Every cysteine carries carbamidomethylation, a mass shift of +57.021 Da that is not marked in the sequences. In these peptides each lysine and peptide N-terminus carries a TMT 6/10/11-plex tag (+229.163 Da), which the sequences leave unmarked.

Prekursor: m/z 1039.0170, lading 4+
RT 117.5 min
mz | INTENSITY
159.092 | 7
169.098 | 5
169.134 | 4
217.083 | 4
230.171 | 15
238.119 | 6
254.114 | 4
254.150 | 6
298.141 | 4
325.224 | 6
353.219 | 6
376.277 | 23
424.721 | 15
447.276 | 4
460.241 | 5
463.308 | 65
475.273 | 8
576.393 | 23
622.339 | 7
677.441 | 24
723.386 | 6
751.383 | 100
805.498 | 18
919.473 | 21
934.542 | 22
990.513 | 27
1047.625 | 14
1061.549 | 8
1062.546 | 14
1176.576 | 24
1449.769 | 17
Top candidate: GTSFEPAAADGGSSTSEEVSPSAPVGVSEWLEQTLSK
Conf.: 0.90
Modifications: only the fixed ones | Chemical formula: C174[13C]8H284N42[15N]2O66 | Monoisotopic mass: 4152.0428 Da | Matched intensity: 89% | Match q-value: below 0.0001 | Source protein: Electron transfer flavoprotein subunit alpha (etfa, Q7ZUS9) | Residues: 171-207
Fragment ions: immonium W at 159.092, int PA at 169.098, int SE at 217.083, tag ion at 230.171, int PVG at 254.150, int EPA at 298.141, int PVGV at 353.219, y1 at 376.277, a3 at 447.276, y2 at 463.308, b3 at 475.273, y3 at 576.393, b4 at 622.339, y4 at 677.441, a5 at 723.386, b5 at 751.383, y5 at 805.498, b7 at 919.473, y6 at 934.542, b8 at 990.513, y7 at 1047.625, b9 at 1061.549, b10 at 1176.576, y10 at 1449.769

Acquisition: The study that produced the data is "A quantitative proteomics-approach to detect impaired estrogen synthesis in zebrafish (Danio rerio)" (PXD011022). This one is from Danio rerio. Sample details: material: testis; time: 21 days exposure. Digestion of the proteins employed trypsin. Data acquired on Q Exactive.